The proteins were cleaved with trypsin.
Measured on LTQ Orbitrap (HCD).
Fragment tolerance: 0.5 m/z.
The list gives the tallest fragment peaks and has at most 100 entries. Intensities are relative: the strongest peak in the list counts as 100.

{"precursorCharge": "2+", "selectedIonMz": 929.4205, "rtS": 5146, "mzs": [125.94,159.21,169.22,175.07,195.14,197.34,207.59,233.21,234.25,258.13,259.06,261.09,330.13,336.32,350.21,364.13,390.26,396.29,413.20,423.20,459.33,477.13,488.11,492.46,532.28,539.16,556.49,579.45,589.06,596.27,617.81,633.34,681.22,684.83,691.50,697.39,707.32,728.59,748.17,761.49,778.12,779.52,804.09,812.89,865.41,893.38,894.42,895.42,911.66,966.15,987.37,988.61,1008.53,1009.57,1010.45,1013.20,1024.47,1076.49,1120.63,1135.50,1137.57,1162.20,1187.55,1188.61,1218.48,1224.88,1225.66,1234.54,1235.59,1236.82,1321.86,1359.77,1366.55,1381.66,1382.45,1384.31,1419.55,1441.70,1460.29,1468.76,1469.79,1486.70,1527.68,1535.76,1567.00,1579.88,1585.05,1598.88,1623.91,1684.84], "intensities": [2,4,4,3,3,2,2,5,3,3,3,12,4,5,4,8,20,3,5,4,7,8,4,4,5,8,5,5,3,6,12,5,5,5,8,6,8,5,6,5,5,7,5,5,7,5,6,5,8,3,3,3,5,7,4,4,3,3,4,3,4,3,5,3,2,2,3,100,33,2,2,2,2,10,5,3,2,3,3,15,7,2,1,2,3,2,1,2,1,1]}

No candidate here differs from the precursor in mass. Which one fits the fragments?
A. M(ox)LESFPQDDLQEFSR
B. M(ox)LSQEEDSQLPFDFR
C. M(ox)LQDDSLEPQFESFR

A, which is M(ox)LESFPQDDLQEFSR. Ion matches (b and y): 13 for A, 6 for B and 5 for C.

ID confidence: 99%
Explained peaks: y1 at 175.07 | y6 at 779.52 | y7 at 894.42 | y8 at 1009.57 | y9 at 1137.57 | y10 at 1234.54 | y10^2+ at 617.81 | y11 at 1381.66 | y11^2+ at 691.50 | y12 at 1468.76 | b2 at 261.09 | b3 at 390.26 | b4 at 477.13 | y6-H2O at 761.49 | b4-H2O at 459.33 | a2 at 233.21 | a5 at 596.27 | y8 isotope at 1010.45 | y10 isotope at 1235.59 | y12 isotope at 1469.79